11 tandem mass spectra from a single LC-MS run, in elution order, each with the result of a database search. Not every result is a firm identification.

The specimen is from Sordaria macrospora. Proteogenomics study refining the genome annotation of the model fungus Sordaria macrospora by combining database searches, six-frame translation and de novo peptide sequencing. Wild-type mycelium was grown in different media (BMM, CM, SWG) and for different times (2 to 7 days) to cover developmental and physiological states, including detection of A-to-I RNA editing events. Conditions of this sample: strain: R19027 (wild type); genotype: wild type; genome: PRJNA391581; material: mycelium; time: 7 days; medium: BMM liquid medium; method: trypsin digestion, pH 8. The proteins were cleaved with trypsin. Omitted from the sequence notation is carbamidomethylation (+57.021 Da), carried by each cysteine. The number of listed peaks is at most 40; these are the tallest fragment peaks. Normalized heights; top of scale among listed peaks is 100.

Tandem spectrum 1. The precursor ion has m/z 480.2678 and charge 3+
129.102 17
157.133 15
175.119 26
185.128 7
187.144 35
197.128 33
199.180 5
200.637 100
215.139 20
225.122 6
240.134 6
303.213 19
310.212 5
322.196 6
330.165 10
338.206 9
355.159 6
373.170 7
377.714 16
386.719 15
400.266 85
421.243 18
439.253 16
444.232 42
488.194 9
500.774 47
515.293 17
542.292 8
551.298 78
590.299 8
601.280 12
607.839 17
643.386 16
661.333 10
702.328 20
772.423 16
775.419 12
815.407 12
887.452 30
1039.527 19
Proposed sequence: (pyro)-QLLTLDEKDPKR (0.99)
Calculated mass: 1437.7827 Da
Bond coverage: 10 of 11
Species: Sordaria macrospora
Fragment annotation:
  175.12 y1+
  187.14 int. LT-CO
  197.13 a2+
  200.64 y3++
  215.14 int. LT
  225.12 b2+
  303.21 y2+
  310.21 a3+
  322.20 y5++
  330.17 int. TLD
  338.21 b3+
  355.16 int. DEK-H2O
  373.17 int. DEK
  377.71 y6-H2O++
  386.72 y6++
  400.27 y3+
  421.24 b4-H2O+
  439.25 b4+
  444.23 y7++
  488.19 int. DEKD
  500.77 y8++
  515.29 y4+
  542.29 y9-H2O++
  551.30 y9++
  607.84 y10++
  643.39 y5+
  772.42 y6+
  887.45 y7+
  1039.53 b9+

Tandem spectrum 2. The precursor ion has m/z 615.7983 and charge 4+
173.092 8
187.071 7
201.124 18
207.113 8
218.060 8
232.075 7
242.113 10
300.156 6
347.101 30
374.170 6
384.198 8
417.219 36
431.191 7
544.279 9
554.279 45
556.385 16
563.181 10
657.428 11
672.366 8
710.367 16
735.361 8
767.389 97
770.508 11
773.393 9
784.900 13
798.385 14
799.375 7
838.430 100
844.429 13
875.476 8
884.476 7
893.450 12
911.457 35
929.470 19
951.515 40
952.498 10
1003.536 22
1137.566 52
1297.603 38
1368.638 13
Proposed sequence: EQKPFEGLYACGELAGGVHGANR (0.90)
Calculated mass: 2459.1652 Da
Bond coverage: 10 of 22
Species: Sordaria macrospora
Fragment annotation:
  187.07 int. EG
  218.06 int. CG
  232.08 int. AC
  300.16 int. EGL
  347.10 int. CGE
  374.17 int. PFE
  384.20 y8++
  417.22 y4+
  431.19 int. PFEG
  554.28 y5+
  710.37 y7+
  767.39 y8+
  838.43 y9+
  911.46 b8-H2O+
  929.47 b8+
  951.52 y10+
  1137.57 y12+
  1297.60 y13+
  1368.64 y14+

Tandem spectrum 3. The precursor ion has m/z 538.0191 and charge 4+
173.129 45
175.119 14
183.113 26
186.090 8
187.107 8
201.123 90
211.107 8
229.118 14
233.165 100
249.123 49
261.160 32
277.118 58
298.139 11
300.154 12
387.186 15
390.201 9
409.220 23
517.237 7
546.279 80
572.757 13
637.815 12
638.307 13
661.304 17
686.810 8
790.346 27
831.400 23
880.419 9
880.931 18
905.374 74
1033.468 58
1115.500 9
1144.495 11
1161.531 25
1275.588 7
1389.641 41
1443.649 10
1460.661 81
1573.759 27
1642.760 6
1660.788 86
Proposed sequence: IFEVSLADLQKDEDHSFR (0.99)
Calculated mass: 2148.0487 Da
Bond coverage: 15 of 17
Species: Sordaria macrospora
Fragment annotation:
  173.13 int. SL-CO
  175.12 y1+
  183.11 int. SL-H2O
  187.11 int. VS
  201.12 int. SL
  211.11 int. EV-H2O
  229.12 int. EV
  233.17 a2+
  249.12 int. FE-CO
  261.16 b2+
  277.12 int. FE
  300.15 int. LAD
  387.19 int. SLAD
  390.20 b3+
  409.22 y3+
  517.24 y8++
  546.28 y4+
  572.76 y9-NH3++
  637.82 y10++
  661.30 y5+
  686.81 y11-NH3++
  790.35 y6+
  905.37 y7+
  1033.47 y8+
  1144.50 y9-NH3+
  1161.53 y9+
  1389.64 y11+
  1443.65 y12-NH3+
  1460.66 y12+
  1573.76 y13+
  1660.79 y14+

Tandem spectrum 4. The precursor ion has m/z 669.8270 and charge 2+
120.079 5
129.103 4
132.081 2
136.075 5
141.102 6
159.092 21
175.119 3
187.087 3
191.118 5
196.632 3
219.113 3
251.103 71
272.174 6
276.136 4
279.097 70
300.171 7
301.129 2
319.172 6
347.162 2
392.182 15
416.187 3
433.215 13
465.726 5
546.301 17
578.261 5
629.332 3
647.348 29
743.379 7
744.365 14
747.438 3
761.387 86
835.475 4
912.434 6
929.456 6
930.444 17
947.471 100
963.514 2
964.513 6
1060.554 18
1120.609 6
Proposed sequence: DYLWNTLNSGR (0.99)
Calculated mass: 1337.6364 Da
Bond coverage: 8 of 10
Species: Sordaria macrospora
Fragment annotation:
  136.08 Y immonium
  159.09 W immonium
  175.12 y1+
  251.10 a2+
  272.17 int. LW-CO
  279.10 b2+
  300.17 int. LW
  301.13 int. WN
  319.17 y3+
  392.18 b3+
  416.19 y4-NH3+
  433.22 y4+
  465.73 y8-NH3++
  546.30 y5+
  578.26 b4+
  629.33 y6-H2O+
  647.35 y6+
  743.38 y7-H2O+
  744.37 y7-NH3+
  761.39 y7+
  929.46 y8-H2O+
  930.44 y8-NH3+
  947.47 y8+
  1060.55 y9+

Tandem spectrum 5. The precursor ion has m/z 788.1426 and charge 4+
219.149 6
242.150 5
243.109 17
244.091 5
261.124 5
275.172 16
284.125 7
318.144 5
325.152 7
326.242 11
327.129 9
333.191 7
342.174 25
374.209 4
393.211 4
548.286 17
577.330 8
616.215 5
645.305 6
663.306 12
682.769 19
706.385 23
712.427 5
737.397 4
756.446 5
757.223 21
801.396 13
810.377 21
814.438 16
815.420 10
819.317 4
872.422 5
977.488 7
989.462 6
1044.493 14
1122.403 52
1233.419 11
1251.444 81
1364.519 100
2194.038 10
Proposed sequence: VNQIGTLTESIQAAKDSYADGWGVM(ox)VSHR (0.60)
Fragment annotation:
  325.15 b3-NH3+
  342.17 b3+
  645.31 y5+
  737.40 y7-CH4SO+
  801.40 y7+
  1044.49 y9+

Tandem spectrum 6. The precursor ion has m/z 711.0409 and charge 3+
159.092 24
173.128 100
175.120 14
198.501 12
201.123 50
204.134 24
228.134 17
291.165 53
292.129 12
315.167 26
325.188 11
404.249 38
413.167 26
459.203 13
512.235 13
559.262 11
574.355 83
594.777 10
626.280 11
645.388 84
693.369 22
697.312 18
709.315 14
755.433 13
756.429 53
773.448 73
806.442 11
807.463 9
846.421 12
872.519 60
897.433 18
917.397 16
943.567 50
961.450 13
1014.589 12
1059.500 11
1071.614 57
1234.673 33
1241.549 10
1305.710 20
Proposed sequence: SINPDEAVAYGAAVQAGILSGK (0.99)
Calculated mass: 2130.0957 Da
Bond coverage: 14 of 21
Species: Sordaria macrospora
Fragment annotation:
  173.13 a2+
  201.12 b2+
  204.13 y2+
  228.13 int. IN
  291.17 y3+
  292.13 int. AYG
  315.17 b3+
  325.19 int. INP
  404.25 y4+
  413.17 int. PDEA
  512.24 int. PDEAV
  574.36 y6+
  645.39 y7+
  709.32 b7-H2O+
  755.43 y8-H2O+
  756.43 y8-NH3+
  773.45 y8+
  872.52 y9+
  897.43 b9+
  943.57 y10+
  1014.59 y11+
  1071.61 y12+
  1234.67 y13+
  1305.71 y14+

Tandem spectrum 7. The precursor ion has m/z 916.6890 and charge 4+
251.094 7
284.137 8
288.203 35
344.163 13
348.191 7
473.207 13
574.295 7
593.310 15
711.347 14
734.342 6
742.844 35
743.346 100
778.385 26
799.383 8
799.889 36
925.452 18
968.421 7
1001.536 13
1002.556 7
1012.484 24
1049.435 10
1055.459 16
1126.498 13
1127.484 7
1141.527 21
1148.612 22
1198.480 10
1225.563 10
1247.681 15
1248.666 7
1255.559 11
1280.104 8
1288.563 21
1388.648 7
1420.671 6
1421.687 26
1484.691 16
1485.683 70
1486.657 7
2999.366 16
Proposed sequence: KVGYNPATVAFVPISGFNGDNM(ox)LEASTNCPWYK (0.90)
Calculated mass: 3662.7174 Da
Bond coverage: 8 of 32
Species: Sordaria macrospora
Fragment annotation:
  593.31 y4+
  968.42 y7+
  1001.54 b10+
  1055.46 y8+
  1126.50 y9+
  1148.61 b11+
  1247.68 b12+
  1255.56 y10+

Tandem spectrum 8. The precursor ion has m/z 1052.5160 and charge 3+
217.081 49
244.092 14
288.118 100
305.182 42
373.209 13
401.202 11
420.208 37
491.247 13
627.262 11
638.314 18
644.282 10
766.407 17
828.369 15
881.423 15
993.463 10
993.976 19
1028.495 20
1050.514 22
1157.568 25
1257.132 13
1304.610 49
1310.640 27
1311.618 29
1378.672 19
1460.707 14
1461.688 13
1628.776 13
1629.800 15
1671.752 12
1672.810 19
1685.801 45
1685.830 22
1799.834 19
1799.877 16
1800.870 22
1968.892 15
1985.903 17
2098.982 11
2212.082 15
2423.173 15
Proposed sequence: EVFPVAEYAYTTIPTYPSGQIGFMVCSK (0.60)
Fragment annotation:
  828.37 y7+
  993.98 y18++
  1310.64 y12+

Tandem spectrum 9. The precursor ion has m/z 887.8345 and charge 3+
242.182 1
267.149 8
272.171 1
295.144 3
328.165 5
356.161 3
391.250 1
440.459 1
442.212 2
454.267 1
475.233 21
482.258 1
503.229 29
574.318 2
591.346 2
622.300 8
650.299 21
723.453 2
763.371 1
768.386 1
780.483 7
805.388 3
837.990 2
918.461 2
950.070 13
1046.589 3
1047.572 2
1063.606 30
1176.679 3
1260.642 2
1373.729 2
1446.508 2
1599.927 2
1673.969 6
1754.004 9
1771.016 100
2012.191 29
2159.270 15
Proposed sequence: (pyro)-QPFFFLKPPSSIILPGEGPVVRPR (0.90)
Calculated mass: 2660.4843 Da
Bond coverage: 11 of 23
Species: Sordaria macrospora
Fragment annotation:
  267.15 int. FF-CO
  272.17 y2+
  295.14 int. FF
  328.17 a3+
  356.16 b3+
  442.21 int. FFF
  475.23 a4+
  482.26 int. PPSSI
  503.23 b4+
  622.30 a5+
  650.30 b5+
  723.45 y6+
  763.37 b6+
  780.48 y7+
  950.07 y18++
  1046.59 y10-NH3+
  1063.61 y10+
  1176.68 y11+
  1673.97 y16+
  1754.00 y17-NH3+
  1771.02 y17+
  2012.19 y19+
  2159.27 y20+

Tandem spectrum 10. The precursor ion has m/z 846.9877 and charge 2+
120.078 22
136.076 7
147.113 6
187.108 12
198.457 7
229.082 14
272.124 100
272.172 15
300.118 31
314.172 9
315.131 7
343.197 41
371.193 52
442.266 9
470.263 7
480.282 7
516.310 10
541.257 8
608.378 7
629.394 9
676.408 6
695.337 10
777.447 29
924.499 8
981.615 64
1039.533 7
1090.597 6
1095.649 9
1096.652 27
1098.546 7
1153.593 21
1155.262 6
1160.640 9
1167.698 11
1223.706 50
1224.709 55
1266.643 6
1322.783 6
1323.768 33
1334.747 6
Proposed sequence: VGDVVGANPAAILAALNK (0.90)
Calculated mass: 1691.9570 Da
Bond coverage: 8 of 17
Species: Sordaria macrospora
Fragment annotation:
  147.11 y1+
  272.12 b3+
  314.17 int. DVV
  343.20 a4+
  371.19 b4+
  442.27 a5+
  470.26 b5+
  516.31 y5+
  629.39 y6+
  695.34 b8-NH3+
  981.62 y10+
  1095.65 y11+
  1160.64 b13-NH3+
  1223.71 y13+
  1224.71 y13+ isotope
  1322.78 y14+

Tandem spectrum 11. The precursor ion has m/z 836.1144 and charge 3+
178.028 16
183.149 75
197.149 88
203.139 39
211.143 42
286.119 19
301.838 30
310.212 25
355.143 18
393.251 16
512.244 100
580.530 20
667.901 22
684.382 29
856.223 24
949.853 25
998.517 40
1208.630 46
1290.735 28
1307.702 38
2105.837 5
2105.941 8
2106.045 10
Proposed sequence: EVKDVLGQEPIVLPLWDPMGSLA (0.60)
Fragment annotation:
  203.14 y2+
  286.12 int. PMG
  512.24 int. PLWD
  684.38 b6+
  998.52 b9+
  1208.63 b11+
  1307.70 b12+